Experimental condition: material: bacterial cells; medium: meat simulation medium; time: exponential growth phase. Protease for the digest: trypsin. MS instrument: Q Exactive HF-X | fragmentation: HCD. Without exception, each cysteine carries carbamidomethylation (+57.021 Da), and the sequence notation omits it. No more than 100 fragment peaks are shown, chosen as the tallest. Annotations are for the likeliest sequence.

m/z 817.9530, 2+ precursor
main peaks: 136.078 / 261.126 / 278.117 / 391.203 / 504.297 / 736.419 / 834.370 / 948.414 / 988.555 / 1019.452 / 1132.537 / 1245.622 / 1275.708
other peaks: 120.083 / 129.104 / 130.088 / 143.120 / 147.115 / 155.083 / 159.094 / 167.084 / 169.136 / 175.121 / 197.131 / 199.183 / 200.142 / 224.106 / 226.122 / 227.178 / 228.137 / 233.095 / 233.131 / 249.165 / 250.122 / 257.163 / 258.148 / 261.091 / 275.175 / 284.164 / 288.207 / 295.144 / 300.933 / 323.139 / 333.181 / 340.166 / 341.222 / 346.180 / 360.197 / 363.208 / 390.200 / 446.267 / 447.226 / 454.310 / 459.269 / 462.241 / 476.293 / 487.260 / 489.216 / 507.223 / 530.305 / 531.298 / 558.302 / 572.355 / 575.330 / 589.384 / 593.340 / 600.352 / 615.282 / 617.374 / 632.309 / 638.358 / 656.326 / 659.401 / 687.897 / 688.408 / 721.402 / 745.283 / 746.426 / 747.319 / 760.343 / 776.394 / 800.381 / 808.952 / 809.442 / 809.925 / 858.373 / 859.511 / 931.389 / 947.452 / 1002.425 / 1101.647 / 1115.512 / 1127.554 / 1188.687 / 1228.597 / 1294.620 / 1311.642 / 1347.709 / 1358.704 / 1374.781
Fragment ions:
imm. Y 136.08
y13++ 736.42
b2 261.13
y11 1275.71
y8 988.56
y6 746.43
y2 288.21
y7 859.51
a2 233.13
y11++ 638.36
y12 1374.78
parent-H2O++ 808.95
parent-NH3++ 809.44
b3 360.20
y1 175.12
y9 1101.65
b4 447.23
b7 776.39
y12++ 687.90
y4 531.30
int PVS 284.16
b12 1347.71
Match: YPVSSLEISKNEIR
How sure: 99%
Theoretical neutral mass: 1633.8675 Da | Mass error: +14.6 ppm | Cleavages seen: 11 of 13 | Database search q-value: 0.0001 | Residues whose order the peaks leave open: S9-K10, N11-E12